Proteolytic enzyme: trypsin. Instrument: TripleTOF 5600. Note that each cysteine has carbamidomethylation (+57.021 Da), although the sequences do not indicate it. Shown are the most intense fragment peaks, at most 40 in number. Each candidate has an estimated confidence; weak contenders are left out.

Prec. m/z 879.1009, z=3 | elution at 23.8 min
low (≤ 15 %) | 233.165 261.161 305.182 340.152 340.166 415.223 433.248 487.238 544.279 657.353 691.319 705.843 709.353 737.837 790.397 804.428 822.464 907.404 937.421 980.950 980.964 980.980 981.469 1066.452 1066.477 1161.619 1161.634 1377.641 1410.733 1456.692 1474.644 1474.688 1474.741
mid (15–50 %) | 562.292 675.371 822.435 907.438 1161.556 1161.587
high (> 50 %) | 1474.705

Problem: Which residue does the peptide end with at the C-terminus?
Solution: Lysine, written K.

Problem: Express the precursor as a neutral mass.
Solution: 2634.281 Da, i.e. (m/z − 1.00728) × 3.

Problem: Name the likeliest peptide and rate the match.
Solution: FIATEIFPGGQPPTIEM[Oxidation]VEEQSAK (secure, 99%)

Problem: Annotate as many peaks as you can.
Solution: 233.165 is a2+; 261.161 is b2+; 305.182 is y3+; 340.166 is int(PGGQ); 415.223 is b4-H2O+; 433.248 is b4+; 544.279 is b5-H2O+; 562.292 is b5+; 657.353 is b6-H2O+; 675.371 is b6+; 691.319 is y6+; 737.837 is y13++; 790.397 is y7+; 804.428 is b7-H2O+; 822.435 is b7+; 907.438 is y17++; 937.421 is y8+; 980.964 is y18++; 981.469 is y18++ isotope; 1066.477 is y9+; 1161.556 is y10-H2O+; 1161.587 is b11+; 1377.641 is y12+; 1456.692 is b14+; 1474.705 is y13+